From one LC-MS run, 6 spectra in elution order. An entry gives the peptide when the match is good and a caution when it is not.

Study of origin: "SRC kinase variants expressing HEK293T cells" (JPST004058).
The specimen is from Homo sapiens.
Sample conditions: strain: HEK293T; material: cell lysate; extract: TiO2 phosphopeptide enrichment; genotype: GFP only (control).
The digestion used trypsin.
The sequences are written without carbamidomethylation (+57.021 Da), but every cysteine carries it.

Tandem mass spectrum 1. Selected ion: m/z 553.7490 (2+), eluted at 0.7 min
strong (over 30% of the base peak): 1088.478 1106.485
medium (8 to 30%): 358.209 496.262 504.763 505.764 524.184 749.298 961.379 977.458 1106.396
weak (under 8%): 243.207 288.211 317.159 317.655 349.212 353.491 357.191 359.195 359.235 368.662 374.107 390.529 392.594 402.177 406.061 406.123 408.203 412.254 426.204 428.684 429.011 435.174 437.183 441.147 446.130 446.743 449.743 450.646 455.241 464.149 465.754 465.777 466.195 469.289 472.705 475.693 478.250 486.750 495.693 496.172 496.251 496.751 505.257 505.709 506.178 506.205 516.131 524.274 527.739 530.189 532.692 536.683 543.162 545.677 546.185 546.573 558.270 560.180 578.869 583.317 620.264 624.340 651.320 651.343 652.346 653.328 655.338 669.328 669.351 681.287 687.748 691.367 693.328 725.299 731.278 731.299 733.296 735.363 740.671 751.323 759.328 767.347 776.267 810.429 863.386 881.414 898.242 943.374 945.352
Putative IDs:
* EARS[Phospho]PQPNK [25%]
Measured neutral mass: 1105.483 Da
Interpreted peaks: 357.191: b3+, 358.209: y3+, 426.204: b4-H3PO4+, 504.763: parent-H3PO4++, 506.178: b4-H2O+, 524.184: b4+, 583.317: y5+, 651.320: b6-H3PO4+, 652.346: y6-H3PO4+, 731.278: b6-H2O+, 733.296: y6-NH3+, 749.298: b6+, 943.374: b8-NH3+, 977.458: y8+

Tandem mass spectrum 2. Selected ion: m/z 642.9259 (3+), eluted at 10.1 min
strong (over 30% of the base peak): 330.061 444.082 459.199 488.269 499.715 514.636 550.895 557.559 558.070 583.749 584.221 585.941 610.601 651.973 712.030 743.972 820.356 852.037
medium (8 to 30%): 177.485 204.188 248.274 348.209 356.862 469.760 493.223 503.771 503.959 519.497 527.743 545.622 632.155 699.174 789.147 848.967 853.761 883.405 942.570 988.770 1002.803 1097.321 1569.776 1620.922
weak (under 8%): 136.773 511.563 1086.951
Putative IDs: none found
Measured neutral mass: 1925.756 Da

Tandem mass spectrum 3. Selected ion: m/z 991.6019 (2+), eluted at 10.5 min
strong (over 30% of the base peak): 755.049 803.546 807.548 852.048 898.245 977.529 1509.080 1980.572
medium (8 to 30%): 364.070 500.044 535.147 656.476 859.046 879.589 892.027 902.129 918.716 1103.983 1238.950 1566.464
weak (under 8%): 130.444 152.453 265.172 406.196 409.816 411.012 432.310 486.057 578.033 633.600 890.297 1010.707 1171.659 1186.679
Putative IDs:
* ARPKLISLDDKTILSLAK [40%]
Measured neutral mass: 1981.189 Da
Interpreted peaks: 879.589: b8+

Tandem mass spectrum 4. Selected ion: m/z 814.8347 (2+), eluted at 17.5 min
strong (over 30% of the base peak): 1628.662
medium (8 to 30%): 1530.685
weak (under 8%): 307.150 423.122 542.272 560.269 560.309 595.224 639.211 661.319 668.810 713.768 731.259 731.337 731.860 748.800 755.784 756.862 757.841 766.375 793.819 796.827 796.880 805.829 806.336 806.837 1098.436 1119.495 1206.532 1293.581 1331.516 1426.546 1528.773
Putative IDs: unidentified
Measured neutral mass: 1627.655 Da

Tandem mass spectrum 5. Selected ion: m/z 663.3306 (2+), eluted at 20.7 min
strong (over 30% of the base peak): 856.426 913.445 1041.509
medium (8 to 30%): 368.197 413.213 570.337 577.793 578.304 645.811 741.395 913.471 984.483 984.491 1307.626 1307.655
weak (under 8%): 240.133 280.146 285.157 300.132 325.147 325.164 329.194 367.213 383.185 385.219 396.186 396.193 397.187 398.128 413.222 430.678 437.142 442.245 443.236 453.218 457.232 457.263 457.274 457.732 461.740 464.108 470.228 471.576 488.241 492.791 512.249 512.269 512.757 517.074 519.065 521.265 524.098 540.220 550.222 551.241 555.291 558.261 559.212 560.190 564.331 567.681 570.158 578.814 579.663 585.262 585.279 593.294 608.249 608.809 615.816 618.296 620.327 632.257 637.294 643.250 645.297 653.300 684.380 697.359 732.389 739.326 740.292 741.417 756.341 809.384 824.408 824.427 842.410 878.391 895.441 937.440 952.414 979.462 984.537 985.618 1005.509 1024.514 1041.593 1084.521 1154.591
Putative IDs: no confident match
Measured neutral mass: 1324.647 Da

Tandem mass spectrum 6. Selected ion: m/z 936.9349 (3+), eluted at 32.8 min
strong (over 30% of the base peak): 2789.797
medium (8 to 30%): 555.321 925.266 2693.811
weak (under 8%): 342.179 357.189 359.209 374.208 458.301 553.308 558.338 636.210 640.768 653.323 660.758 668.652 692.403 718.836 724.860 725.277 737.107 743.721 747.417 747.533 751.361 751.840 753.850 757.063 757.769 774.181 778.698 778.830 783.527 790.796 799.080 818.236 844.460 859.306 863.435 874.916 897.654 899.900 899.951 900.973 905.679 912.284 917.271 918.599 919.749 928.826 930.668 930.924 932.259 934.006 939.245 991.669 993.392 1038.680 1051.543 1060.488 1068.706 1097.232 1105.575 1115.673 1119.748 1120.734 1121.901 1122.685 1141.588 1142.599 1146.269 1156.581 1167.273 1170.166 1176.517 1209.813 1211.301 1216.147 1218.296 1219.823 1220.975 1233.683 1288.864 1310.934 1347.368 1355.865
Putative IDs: unidentified
Measured neutral mass: 2807.783 Da